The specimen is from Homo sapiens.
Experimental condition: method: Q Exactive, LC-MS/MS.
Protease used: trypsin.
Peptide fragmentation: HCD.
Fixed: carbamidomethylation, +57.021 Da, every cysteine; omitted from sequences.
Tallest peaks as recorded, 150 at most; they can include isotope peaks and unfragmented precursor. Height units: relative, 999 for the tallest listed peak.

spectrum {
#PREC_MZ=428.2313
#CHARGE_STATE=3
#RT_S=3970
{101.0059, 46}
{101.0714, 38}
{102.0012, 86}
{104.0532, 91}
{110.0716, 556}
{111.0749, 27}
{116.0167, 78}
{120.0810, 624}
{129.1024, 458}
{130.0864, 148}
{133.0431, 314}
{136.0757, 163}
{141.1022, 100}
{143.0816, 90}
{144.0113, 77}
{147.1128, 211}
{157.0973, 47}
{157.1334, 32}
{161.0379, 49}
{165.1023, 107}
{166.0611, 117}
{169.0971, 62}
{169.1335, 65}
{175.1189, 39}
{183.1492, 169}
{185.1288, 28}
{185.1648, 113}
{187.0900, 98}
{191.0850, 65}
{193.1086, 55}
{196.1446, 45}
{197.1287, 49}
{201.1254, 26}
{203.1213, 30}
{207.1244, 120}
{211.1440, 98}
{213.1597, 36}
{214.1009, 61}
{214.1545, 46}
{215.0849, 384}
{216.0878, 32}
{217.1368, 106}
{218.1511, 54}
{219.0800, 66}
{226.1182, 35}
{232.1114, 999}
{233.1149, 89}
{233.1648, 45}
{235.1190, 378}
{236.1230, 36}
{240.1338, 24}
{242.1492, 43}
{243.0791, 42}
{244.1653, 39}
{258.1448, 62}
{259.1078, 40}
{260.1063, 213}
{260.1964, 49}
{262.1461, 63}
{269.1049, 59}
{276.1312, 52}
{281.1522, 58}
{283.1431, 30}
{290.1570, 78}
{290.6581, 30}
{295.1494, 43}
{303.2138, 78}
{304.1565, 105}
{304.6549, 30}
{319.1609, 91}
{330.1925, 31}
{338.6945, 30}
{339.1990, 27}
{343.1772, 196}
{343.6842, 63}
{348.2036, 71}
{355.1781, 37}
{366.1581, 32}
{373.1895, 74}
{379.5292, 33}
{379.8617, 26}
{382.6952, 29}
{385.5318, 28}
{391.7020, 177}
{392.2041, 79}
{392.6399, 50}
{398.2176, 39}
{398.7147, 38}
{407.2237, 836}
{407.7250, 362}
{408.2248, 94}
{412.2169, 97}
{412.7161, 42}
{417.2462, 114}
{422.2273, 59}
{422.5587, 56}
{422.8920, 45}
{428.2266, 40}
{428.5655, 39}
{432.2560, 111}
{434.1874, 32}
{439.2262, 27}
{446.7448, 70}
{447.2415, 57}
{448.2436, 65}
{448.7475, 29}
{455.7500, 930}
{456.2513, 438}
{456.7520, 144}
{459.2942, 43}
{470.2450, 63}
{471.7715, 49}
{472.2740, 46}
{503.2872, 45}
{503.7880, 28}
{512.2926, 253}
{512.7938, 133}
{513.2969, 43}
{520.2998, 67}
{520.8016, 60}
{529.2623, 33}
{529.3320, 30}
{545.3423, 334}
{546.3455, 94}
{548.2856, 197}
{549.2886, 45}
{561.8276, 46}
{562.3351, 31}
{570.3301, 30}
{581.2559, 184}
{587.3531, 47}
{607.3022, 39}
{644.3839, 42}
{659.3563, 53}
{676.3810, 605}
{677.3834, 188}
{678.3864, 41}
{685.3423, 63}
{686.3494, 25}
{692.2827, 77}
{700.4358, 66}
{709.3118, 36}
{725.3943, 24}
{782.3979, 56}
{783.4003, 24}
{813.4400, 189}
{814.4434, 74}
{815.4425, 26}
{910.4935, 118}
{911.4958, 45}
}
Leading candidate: CVLPHMIERK [0.99]
Modifications: only the fixed ones
Formula: C55H95N17O14S2
Calculated mass: 1281.6686 Da
Intensity explained: 62%
From protein: Dehydrogenase/reductase SDR family member 7 (DHRS7, Q9Y394)
Species: Homo sapiens
Neutral mass: 1281.672 Da
Stretches of unproven order: none
Ions assigned: immonium M at 104.0532, immonium H at 110.0716, immonium H isotope at 111.0749, y1-H2O at 129.1024, y1-NH3 at 130.0864, a1 at 133.0431, y1 at 147.1128, internal LP-CO at 183.1492, internal VL-CO at 185.1648, internal PH-CO at 207.1244, internal LP at 211.1440, internal VL at 213.1597, a2 at 232.1114, a2 isotope at 233.1149, internal PH at 235.1190, internal PH isotope at 236.1230, b2 at 260.1063, internal HM at 269.1049, b5-H2O++ at 295.1494, y2 at 303.2138, b5++ at 304.1565, b5++ isotope at 304.6549, y5++ at 338.6945, y5++ isotope at 339.1990, internal LPH at 348.2036, b3-H2O at 355.1781, internal PHM at 366.1581, b3 at 373.1895, y6-H2O++ at 398.2176, y6++ at 407.2237, y6++ isotope at 407.7250, y6++ 2nd isotope at 408.2248, parent-H2O+++ at 422.2273, parent-H2O+++ isotope at 422.5587, parent-H2O+++ 2nd isotope at 422.8920, y3 at 432.2560, y7-H2O++ at 446.7448, y7++ at 455.7500, y7++ isotope at 456.2513, y7++ 2nd isotope at 456.7520, b4 at 470.2450, y8-H2O++ at 503.2872, y8-H2O++ isotope at 503.7880, y8++ at 512.2926, y8++ isotope at 512.7938, y8++ 2nd isotope at 513.2969, y4 at 545.3423, y4 isotope at 546.3455, y9++ at 561.8276, b5 at 607.3022, y5-NH3 at 659.3563, y5 at 676.3810, y5 isotope at 677.3834, y5 2nd isotope at 678.3864, y6 at 813.4400, y6 isotope at 814.4434, y6 2nd isotope at 815.4425, y7 at 910.4935, y7 isotope at 911.4958